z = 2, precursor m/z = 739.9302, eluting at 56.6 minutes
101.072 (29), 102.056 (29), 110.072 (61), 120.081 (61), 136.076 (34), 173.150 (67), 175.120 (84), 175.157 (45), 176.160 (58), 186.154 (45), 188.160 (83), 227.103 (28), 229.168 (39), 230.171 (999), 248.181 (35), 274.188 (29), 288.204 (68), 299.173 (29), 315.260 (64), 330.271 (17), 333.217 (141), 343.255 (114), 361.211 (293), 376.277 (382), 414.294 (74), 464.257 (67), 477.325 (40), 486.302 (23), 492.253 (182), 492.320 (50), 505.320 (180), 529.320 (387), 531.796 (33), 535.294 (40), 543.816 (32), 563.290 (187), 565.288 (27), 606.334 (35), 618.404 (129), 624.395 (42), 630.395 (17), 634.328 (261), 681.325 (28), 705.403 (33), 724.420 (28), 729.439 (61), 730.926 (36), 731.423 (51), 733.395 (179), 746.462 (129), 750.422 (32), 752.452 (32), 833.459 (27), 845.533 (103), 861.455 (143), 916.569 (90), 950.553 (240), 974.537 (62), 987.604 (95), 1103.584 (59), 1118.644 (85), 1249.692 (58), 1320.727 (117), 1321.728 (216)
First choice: [+229.1629]-MMAAVQIEK[+229.1629]
Estimated probability: 99%
Calculated monoisotopic mass: 1477.8402 Da; Bonds covered: 8 of 8; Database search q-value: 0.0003; From protein: NADH dehydrogenase [ubiquinone] 1 beta subcomplex subunit 5, mitochondrial (NDUFB5, I3IZS3); Location: 132-140; Organism: Oreochromis niloticus; Stretches of unproven order: none
Annotation: 101.072 is Imm-Q, 102.056 is Imm-E, 230.171 is intact tag, 299.173 is int. AVQ, 333.217 is a1, 361.211 is b1, 376.277 is y1, 464.257 is a2, 492.253 is b2, 505.320 is y2, 535.294 is a3, 563.290 is b3, 606.334 is a4, 618.404 is y3, 634.328 is b4, 705.403 is a5, 729.439 is y4-17, 730.926 is prec-18^2+, 731.423 is prec-17^2+, 733.395 is b5, 746.462 is y4, 833.459 is a6, 845.533 is y5, 861.455 is b6, 916.569 is y6, 974.537 is b7, 987.604 is y7, 1103.584 is b8, 1118.644 is y8

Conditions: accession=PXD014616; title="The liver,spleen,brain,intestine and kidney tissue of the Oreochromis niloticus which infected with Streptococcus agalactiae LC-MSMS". Taxon: Oreochromis niloticus niloticus. Nile tilapia were infected with a virulent Streptococcus agalactiae strain (HN016) or its attenuated passage-derived strain (YM001), alongside uninfected controls, to study how the pathogen causes acute meningitis. Host tissues were analysed by TMT-labelled quantitative proteomics with high-pH peptide fractionation. Sample details: fraction: 5. Enzyme used for proteolysis: trypsin. Instrument used: Q Exactive. Fragmentation used: HCD.